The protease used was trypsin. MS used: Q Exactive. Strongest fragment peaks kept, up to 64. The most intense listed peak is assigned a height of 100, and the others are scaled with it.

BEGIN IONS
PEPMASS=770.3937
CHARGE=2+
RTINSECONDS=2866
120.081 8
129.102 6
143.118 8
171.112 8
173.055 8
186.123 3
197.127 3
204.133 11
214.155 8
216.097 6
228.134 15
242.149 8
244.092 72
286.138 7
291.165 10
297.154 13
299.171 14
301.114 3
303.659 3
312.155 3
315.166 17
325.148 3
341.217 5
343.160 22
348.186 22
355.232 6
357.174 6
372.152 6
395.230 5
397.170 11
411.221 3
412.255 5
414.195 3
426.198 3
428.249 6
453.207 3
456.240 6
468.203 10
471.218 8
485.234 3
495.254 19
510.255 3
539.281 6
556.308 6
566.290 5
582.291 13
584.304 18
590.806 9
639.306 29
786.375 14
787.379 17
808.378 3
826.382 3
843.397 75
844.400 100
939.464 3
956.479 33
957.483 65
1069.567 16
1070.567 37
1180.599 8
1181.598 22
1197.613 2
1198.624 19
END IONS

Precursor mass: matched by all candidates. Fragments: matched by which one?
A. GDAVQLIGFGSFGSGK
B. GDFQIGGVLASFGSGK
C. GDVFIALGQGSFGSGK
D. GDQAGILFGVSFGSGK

GDAVQLIGFGSFGSGK, option A. Ion matches (b and y): 16 for A, 6 for B, 7 for C and 9 for D.

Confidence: high
Annotation:
ion	m/z
y2	204.133
y3	291.165
y4	348.186
y5	495.254
y6	582.291
y7	639.306
y8	786.375
y9	843.397
y10	956.479
y11	1069.567
y12	1197.613
b2	173.055
b3	244.092
b4	343.160
b5	471.218
b6	584.304
y1-18	129.102
y2-18	186.123
y12-17	1180.599
y12-17^2	590.806
b4-18	325.148
b5-18	453.207
b6-18	566.290
a3	216.097
a4	315.166
a6	556.308
int(AV-28)	143.118
int(AV)	171.112
int(QL-28)	214.155
int(VQ)	228.134
int(QL)	242.149
int(DAV)	286.138
int(AVQ)	299.171
int(VQL)	341.217
int(QLI)	355.232
int(AVQL)	412.255
int(DAVQ)	414.195
immonium F	120.081